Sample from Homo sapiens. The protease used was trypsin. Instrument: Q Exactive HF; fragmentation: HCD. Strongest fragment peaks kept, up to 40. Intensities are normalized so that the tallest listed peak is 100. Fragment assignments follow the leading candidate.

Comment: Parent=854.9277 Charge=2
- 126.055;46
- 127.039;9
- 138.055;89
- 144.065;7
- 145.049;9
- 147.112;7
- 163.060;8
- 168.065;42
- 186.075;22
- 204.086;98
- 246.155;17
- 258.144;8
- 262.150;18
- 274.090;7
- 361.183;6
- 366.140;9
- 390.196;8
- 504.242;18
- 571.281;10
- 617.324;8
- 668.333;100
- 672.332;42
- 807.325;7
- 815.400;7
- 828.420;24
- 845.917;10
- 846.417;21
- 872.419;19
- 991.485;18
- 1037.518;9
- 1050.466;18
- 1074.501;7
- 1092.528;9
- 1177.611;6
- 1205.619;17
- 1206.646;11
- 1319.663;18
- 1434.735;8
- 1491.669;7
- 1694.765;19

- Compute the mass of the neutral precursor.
  1707.841 Da; that is (m/z − 1.00728) times 2.

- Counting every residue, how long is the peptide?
  15 residues in total.

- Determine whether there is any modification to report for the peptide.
  No, there is none to report.

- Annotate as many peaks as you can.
  - y1, 147.11
- y3, 390.20
- y4, 504.24
- y5, 617.32
- y9, 1037.52
- b6, 672.33
- b8, 828.42
- b9, 991.49
- b10, 1092.53
- b11, 1205.62
- b12, 1319.66
- y2-H2O, 258.14
- b10-H2O, 1074.50
- precursor-H2O^2, 845.92
- precursor-NH3^2, 846.42

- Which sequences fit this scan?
  LRTEGDGVYTLNNEK
Confidence: confident
Not ruled out: none in contention

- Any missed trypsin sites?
  1 missed: after R2.

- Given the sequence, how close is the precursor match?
  The m/z should be 854.9287 in theory, so the error is -1.1 ppm.

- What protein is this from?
  Haptoglobin (HP, P00738), residues 117 to 131.

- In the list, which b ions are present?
  b6, b8, b9, b10, b11 and b12.